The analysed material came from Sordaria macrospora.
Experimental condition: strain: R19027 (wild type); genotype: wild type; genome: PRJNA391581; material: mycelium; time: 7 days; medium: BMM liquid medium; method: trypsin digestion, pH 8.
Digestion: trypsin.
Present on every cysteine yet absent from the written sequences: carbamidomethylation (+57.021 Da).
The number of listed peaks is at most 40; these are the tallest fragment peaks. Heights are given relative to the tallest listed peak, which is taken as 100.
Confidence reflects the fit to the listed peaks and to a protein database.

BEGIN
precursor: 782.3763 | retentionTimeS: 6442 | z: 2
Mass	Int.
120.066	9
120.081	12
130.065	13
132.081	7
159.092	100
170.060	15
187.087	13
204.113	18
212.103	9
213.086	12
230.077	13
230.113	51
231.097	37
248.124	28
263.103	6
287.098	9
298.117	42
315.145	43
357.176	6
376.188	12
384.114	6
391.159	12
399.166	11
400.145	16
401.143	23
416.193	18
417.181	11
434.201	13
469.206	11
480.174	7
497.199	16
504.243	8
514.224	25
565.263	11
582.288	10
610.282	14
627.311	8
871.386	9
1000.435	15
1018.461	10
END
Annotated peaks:
120.066 → y(1)
248.124 → y(2)
434.201 → y(3)
230.077 → b(2)
287.098 → b(3)
401.143 → b(4)
514.224 → b(5)
627.311 → b(6)
230.113 → y(2)-H2O
231.097 → y(2)-NH3
416.193 → y(3)-H2O
417.181 → y(3)-NH3
384.114 → b(4)-NH3
497.199 → b(5)-NH3
610.282 → b(6)-NH3
1000.435 → b(9)-NH3
263.103 → int. DF
315.145 → int. WQ
357.176 → int. LQD
376.188 → int. DFI
391.159 → int. QDF
504.243 → int. LQDF
120.081 → immonium F
159.092 → immonium W
Best match: NDGNLLQDFIWQT 0.99
Precursor mass error: +1.0 ppm
Bonds covered: 8 of 12
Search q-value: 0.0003
Protein's organism: Sordaria macrospora
Neutral mass: 1562.738 Da
Residues the ladder does not order: N1-D2, Q7-I10